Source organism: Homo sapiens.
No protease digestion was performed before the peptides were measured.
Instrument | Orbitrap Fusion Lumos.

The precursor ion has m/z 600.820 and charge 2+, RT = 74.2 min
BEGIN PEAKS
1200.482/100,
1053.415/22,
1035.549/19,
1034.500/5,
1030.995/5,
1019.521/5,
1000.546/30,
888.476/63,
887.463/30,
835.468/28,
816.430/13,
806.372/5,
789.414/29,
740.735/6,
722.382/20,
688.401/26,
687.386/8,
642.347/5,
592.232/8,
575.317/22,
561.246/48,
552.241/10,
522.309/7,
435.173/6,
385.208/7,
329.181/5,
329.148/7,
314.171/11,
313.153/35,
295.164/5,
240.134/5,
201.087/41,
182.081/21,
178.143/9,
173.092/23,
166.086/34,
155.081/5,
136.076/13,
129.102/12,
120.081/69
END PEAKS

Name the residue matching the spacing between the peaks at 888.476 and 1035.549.
They sit 147.073 apart, and that matches phenylalanine (F) (residue mass 147.068).

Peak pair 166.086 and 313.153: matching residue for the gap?
The residue mass of phenylalanine (F) is 147.068, which matches the gap of 147.067.

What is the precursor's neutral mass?
By the relation M = (m/z − 1.00728) × 2, M is 1199.625 Da.

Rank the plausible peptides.
AEIAEKFVFF, 99%

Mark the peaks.
120.081 [F immonium] | 888.476 [b8+] | 201.087 [b2+] | 313.153 [y2+] | 166.086 [y1+] | 1000.546 [y8+] | 887.463 [y7+] | 789.414 [b7+] | 173.092 [a2+] | 1035.549 [b9+] | 816.430 [y6+] | 314.171 [b3+] | 687.386 [y5+] | 385.208 [b4+] | 522.309 [internal-KFVF] | 329.181 [internal-AEK] | 642.347 [b6+]

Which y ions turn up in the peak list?
y1, y2, y5, y6, y7 and y8.

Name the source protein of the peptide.
Cytoplasmic dynein 2 light intermediate chain 1 (DYNC2LI1, Q8TCX1), residues 27 to 36.

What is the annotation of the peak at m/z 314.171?
mz=314.171; ion=b3+; description=the first 3 residues (AEI), charge 1+